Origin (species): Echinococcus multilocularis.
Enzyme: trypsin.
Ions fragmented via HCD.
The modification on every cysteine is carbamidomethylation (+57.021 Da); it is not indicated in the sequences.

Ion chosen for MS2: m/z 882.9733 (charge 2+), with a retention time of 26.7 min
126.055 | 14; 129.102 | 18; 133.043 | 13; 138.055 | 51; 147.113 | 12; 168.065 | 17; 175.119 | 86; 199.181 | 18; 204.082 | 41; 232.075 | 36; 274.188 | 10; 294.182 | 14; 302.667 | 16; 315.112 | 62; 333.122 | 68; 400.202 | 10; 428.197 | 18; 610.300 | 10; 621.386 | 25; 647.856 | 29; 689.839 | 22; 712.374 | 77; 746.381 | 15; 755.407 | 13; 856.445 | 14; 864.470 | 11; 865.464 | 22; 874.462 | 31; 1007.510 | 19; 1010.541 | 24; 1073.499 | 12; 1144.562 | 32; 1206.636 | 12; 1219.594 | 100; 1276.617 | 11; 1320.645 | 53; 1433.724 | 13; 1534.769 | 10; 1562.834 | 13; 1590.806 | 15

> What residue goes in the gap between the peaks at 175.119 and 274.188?
The gap amounts to 99.069; the matching residue is valine (V) at residue mass 99.068.

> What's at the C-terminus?
Arginine [R].

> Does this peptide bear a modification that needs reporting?
No reportable modification.

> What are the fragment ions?
175.119 -> y1 +R, 274.188 -> y2 +V, 621.386 -> y5 +PHL, 1010.541 -> y8 +EPY, 647.856 -> y11^2+ +AGR, 712.374 -> y12^2+ +E, 755.407 -> b7, 1144.562 -> b10 +EPY, 689.839 -> b12^2+ +PH, 746.381 -> b13^2+ +L, 1590.806 -> b14 +V, 864.470 -> y7-17, 1206.636 -> y10-17, 199.181 -> a2, 1562.834 -> a14, 874.462 -> prec-17^2+

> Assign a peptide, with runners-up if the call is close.
LLDEAGREPYPHLVR
Probability: 0.99
Probably co-isolated: CATITPDEARVEEFK (2+, m/z 883.42): 147.113 -> y1, 232.075 -> b2, 294.182 -> y2, 333.122 -> b3, 1007.510 -> y8, 1219.594 -> y10, 1320.645 -> y11, 1433.724 -> y12, 1534.769 -> y13